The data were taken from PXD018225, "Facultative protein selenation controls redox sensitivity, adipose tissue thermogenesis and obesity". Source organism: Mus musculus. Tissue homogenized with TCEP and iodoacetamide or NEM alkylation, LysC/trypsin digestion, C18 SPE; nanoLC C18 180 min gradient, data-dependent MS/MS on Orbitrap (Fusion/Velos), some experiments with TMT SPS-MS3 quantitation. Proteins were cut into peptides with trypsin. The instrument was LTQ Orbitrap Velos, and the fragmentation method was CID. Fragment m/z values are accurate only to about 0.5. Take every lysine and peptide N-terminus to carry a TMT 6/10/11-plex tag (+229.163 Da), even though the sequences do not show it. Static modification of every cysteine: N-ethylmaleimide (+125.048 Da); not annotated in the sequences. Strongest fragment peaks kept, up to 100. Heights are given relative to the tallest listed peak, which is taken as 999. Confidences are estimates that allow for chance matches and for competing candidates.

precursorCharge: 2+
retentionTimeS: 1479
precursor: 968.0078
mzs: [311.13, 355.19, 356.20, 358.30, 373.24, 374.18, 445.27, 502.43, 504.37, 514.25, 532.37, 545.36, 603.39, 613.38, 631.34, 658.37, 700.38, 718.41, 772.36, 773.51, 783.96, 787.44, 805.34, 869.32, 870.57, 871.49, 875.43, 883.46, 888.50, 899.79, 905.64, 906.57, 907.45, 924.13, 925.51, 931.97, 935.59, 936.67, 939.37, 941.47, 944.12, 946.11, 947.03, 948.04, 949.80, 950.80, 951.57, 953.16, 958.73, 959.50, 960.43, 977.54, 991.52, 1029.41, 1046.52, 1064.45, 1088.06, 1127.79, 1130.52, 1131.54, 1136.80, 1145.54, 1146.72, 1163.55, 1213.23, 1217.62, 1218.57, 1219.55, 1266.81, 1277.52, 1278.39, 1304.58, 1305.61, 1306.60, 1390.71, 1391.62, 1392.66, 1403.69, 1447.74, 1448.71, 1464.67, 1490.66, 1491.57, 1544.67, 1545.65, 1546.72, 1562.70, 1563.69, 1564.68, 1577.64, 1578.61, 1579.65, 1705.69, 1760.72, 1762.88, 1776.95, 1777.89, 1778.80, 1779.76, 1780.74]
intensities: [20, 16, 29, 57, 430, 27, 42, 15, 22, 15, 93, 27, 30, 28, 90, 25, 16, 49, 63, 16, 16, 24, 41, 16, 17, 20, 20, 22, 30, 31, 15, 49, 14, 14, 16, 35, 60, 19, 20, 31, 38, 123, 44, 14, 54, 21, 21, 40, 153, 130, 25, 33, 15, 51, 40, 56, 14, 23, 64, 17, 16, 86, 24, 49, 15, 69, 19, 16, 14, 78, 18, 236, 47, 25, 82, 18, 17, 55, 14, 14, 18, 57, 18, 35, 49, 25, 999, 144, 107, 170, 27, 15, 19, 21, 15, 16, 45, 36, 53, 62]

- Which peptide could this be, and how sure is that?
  {"QSSVSSTASVNLGDPTR": "99%"}

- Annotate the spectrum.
  y3-NH3 at 356.20, b1 at 358.30, y3 at 373.24, y3 M+1 at 374.18, b2 at 445.27, a3 at 504.37, b3 at 532.37, y5 at 545.36, a4 at 603.39, b4-H2O at 613.38, b4 at 631.34, y6 at 658.37, b5 at 718.41, y7 at 772.36, y7 M+1 at 773.51, b6-H2O at 787.44, b6 at 805.34, y8 at 871.49, b7-H2O at 888.50, b7 at 906.57, b7 M+1 at 907.45, y9-NH3 at 941.47, b8 at 977.54, y10 at 1029.41, b9-H2O at 1046.52, b9 at 1064.45, y11 at 1130.52, y11 M+1 at 1131.54, b10-H2O at 1145.54, b10-H2O M+1 at 1146.72, b10 at 1163.55, y12 at 1217.62, y12 M+1 at 1218.57, b11 at 1277.52, b11 M+1 at 1278.39, y13 at 1304.58, y13 M+1 at 1305.61, b12 at 1390.71, b12 M+1 at 1391.62, y14 at 1403.69, y15 at 1490.66, y15 M+1 at 1491.57, b14-H2O at 1544.67, b14-NH3 at 1545.65, b14-NH3 M+1 at 1546.72, b14 at 1562.70, b14 M+1 at 1563.69, y16 at 1577.64, y16 M+1 at 1578.61, b16 at 1760.72

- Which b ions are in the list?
  b1, b2, b3, b4, b5, b6, b7, b8, b9, b10, b11, b12, b14 and b16.

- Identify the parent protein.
  Erbin (Erbin, Q80TH2), residues 1075 to 1091.

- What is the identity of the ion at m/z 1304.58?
  Peak m/z 1304.58 -> y13: the last 13 residues (SSTASVNLGDPTR), charge 1+.

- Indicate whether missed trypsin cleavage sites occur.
  None.